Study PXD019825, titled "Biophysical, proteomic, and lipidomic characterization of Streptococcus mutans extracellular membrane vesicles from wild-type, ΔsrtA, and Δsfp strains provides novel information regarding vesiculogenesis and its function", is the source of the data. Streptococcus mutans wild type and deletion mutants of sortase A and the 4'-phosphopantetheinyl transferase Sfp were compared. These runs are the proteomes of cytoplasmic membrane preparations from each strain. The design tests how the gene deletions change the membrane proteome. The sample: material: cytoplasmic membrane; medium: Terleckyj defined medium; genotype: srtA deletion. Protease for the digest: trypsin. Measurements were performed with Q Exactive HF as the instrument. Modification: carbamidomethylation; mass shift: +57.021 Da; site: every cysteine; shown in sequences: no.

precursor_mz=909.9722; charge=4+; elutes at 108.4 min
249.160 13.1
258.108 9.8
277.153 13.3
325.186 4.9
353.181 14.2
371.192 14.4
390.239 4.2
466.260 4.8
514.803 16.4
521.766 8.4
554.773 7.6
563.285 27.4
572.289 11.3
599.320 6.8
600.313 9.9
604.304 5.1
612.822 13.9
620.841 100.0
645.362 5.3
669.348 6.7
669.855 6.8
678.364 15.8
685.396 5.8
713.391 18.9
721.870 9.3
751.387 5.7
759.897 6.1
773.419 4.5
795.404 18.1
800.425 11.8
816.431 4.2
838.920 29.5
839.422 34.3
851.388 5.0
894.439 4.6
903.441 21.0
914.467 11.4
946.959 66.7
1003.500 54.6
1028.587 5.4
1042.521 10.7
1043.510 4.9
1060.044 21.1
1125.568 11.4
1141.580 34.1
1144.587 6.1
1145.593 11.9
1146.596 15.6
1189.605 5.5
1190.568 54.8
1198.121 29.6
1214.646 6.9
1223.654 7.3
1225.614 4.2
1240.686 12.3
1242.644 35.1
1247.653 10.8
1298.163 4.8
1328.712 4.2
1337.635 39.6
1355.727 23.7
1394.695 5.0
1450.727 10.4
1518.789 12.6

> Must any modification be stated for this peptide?
No, none.

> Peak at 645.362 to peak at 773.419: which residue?
The residue matching the gap of 128.057 is glutamine (Q), residue mass 128.059.

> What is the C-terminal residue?
R (arginine).

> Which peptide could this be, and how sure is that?
VRTENISNQTVIYILSESFSDPDRVQGVNLSR, probability 99%

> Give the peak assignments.
* 249.160 = internal-IY-CO
* 277.153 = internal-IY
* 390.239 = internal-IYI
* 514.803 = y9^2
* 521.766 = b9^2
* 563.285 = b10-H2O^2
* 572.289 = b10^2
* 600.313 = b5
* 612.822 = b11-H2O^2
* 620.841 = y11^2
* 645.362 = y6
* 669.348 = y18^3
* 669.855 = b12-NH3^2
* 678.364 = b12^2
* 685.396 = a6
* 713.391 = b6
* 721.870 = y13^2
* 751.387 = b13-NH3^2
* 759.897 = b13^2
* 773.419 = y7
* 795.404 = y14^2
* 800.425 = b7
* 816.431 = b14^2
* 838.920 = y15^2
* 839.422 = y15^2 iso1
* 894.439 = y16-H2O^2
* 903.441 = y16^2
* 914.467 = b8
* 946.959 = y17^2
* 1003.500 = y18^2
* 1028.587 = y9
* 1042.521 = b9
* 1060.044 = y19^2
* 1125.568 = b10-H2O
* 1141.580 = b20^2
* 1189.605 = y21-NH3^2
* 1190.568 = b21-NH3^2
* 1198.121 = y21^2
* 1214.646 = a11
* 1223.654 = y11-NH3
* 1225.614 = b11-NH3
* 1240.686 = y11
* 1242.644 = b11
* 1247.653 = y22^2
* 1298.163 = y23^2
* 1355.727 = b12
* 1518.789 = b13
Another precursor seems to contribute: EQLIFPEINFDNVDK, charge 2, m/z 910.96; its peaks: b2 258.108, b3 371.192, y7 851.388, y11 1337.635, y12 1450.727